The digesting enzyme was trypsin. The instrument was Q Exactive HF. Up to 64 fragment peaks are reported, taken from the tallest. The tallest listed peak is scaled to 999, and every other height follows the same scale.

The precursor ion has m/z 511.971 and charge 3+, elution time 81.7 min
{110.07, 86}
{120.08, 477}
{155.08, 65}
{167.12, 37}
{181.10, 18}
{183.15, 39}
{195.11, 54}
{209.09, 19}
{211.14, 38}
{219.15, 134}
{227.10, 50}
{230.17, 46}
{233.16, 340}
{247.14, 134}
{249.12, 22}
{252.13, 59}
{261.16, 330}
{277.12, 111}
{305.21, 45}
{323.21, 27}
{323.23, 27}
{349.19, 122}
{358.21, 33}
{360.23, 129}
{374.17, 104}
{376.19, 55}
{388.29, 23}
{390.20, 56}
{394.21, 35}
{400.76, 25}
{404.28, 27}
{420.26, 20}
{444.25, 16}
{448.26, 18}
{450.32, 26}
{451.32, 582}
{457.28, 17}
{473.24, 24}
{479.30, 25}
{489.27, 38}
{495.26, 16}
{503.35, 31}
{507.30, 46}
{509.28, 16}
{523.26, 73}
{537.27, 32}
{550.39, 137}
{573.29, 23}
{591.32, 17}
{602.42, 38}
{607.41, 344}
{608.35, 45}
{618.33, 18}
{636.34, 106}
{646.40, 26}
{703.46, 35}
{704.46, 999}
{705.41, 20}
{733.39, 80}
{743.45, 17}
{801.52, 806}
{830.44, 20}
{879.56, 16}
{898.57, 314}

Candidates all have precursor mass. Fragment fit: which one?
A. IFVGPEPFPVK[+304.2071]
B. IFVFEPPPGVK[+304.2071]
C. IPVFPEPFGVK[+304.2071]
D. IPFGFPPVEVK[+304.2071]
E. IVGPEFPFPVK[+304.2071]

The answer is B, IFVFEPPPGVK[+304.2071].

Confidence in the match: 99%
What each peak is:
120.08 F immonium
155.08 int(PG)
167.12 int(PP-CO)
195.11 int(PP)
209.09 int(EP-H2O)
219.15 int(FV-CO)
227.10 int(EP)
233.16 a2
247.14 int(FV)
249.12 int(FE-CO)
252.13 int(PPG)
261.16 b2
277.12 int(FE)
305.21 tag ion
349.19 int(PPPG)
360.23 b3
374.17 int(FEP)
376.19 int(VFE)
394.21 int(FVF)
448.26 int(PPPGV)
451.32 y1
473.24 int(VFEP)
479.30 a4
507.30 b4
523.26 int(FVFE)
550.39 y2
607.41 y3
608.35 a5
618.33 b5-H2O
636.34 b5
704.46 y4
733.39 b6
801.52 y5
830.44 b7
898.57 y6